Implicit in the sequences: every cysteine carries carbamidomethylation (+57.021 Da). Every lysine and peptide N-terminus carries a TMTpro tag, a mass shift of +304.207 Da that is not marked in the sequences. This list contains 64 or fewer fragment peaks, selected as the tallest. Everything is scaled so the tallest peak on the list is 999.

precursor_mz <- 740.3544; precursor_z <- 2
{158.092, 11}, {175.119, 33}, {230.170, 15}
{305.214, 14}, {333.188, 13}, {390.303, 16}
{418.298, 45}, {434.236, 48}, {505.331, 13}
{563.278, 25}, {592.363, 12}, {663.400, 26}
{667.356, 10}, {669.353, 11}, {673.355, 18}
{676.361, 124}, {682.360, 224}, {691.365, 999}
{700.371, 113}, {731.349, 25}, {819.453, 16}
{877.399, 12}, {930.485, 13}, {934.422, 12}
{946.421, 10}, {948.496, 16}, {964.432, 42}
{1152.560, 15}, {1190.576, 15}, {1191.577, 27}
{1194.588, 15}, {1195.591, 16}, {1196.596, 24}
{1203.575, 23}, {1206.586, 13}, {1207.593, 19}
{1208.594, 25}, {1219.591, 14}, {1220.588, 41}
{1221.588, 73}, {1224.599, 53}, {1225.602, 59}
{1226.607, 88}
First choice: LSSASS(ph)ETGTR [50%] or LSSAS(ph)SETGTR [50%]
Positional isomers that this scan does not fully resolve.
Protein's organism: Homo sapiens
Observed mass: 1478.694 Da
Ions assigned, taking the likeliest candidate:
  158.092 y1-NH3+
  175.119 y1+
  305.214 cleaved tag
  333.188 y3+
  390.303 a1+
  418.298 b1+
  434.236 y4+
  505.331 b2+
  563.278 y5+
  592.363 b3+
  663.400 b4+
  691.365 precursor-H3PO4++
  731.349 precursor-H2O++
  819.453 b6-H3PO4+
  877.399 y9-H3PO4+
  948.496 b7-H3PO4+
  964.432 y10-H3PO4+

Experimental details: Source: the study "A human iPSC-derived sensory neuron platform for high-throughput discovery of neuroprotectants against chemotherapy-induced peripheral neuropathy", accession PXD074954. Species of origin: Homo sapiens. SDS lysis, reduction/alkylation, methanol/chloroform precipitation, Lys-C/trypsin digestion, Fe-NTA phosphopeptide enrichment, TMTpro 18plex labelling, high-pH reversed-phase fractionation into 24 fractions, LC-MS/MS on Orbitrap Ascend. Sample details: run type: fraction series; extract: Fe-NTA phosphopeptide enrichment; fraction: 2. Protease used: trypsin. The spectra come from Orbitrap Ascend, and fragmentation was by HCD.